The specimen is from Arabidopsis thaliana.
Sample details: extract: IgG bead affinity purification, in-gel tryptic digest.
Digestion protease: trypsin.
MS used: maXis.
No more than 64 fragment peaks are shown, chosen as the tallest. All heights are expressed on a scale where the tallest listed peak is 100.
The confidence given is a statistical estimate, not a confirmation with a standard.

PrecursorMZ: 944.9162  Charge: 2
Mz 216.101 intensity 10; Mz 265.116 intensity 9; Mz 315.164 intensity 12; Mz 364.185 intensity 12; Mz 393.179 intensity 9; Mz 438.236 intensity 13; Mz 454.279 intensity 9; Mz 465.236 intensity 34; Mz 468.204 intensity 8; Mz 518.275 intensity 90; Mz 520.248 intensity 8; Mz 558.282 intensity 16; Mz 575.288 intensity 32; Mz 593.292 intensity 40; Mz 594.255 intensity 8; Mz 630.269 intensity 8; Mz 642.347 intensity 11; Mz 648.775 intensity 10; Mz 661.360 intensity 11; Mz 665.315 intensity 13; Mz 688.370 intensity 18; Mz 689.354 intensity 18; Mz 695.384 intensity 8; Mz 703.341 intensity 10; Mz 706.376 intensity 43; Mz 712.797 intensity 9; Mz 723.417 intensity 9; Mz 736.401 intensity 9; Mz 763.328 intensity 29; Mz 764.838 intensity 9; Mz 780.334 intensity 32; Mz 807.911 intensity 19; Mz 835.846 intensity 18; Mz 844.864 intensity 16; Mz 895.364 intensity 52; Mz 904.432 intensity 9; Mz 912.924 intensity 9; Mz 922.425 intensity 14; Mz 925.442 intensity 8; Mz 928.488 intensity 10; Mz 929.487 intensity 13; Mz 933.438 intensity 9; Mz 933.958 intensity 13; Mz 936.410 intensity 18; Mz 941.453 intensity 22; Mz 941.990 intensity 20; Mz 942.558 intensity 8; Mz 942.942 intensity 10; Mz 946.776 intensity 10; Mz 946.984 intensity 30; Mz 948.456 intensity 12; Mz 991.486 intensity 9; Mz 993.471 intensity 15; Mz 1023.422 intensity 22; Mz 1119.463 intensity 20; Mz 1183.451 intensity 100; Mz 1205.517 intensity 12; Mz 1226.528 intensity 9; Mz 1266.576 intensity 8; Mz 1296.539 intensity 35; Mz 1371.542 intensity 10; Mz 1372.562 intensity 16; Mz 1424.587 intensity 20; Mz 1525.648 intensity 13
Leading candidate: SLYTQLC[Carbamidomethyl]QDDM[Oxidation]PM[Oxidation]VR, probability 99%
PTMs: carbamidomethylation on C7, oxidation on M11 and oxidation on M13 | Elemental formula: C77H125N21O28S3 | Mass error: +0.7 ppm | Explained intensity: 61% | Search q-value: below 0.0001
Fragment assignments:
265.116: int(YT)
364.185: b3
393.179: int(YTQ)
454.279: y4-CH4SO
465.236: b4
518.275: y4
575.288: b5-H2O
593.292: b5
648.775: y10++
665.315: y5
688.370: b6-H2O
689.354: b6-NH3
706.376: b6
712.797: y11++
763.328: y12++
780.334: y6
835.846: y13-H2O++
844.864: y13++
895.364: y7
936.410: prec-NH3++
1023.422: y8
1183.451: y9
1296.539: y10
1371.542: b11
1424.587: y11
1525.648: y12